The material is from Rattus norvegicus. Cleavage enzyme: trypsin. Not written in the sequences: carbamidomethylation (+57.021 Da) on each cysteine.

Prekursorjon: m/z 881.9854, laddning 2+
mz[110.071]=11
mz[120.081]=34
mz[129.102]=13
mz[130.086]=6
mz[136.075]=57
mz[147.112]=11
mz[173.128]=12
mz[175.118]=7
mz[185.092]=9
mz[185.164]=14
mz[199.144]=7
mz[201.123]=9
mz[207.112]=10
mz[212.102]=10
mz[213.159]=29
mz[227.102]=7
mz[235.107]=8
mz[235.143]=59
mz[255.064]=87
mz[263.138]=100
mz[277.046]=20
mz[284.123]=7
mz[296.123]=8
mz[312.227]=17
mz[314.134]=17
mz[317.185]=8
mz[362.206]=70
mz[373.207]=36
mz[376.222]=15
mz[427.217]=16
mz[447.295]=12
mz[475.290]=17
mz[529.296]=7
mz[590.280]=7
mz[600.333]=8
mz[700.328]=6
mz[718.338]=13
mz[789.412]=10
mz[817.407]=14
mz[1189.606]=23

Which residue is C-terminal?
Lysine (K).

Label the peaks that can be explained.
y1 at 147.112, y3 at 373.207, y5 at 529.296, y6 at 600.333, y11 at 1189.606, b2 at 263.138, b3 at 362.206, b4 at 475.290, y1-H2O at 129.102, y1-NH3 at 130.086, a2 at 235.143, a4 at 447.295, PS internal at 185.092, VL-CO internal at 185.164, VV internal at 199.144, YA-CO internal at 207.112, VL internal at 213.159, PE internal at 227.102, YA internal at 235.107, PSE-H2O internal at 296.123, VVL internal at 312.227, PSE internal at 314.134, PSEL internal at 427.217, PSELY internal at 590.280, imm Y at 136.075

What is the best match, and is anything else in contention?
1. YVVLVPSELYAGVPEK, probability 99%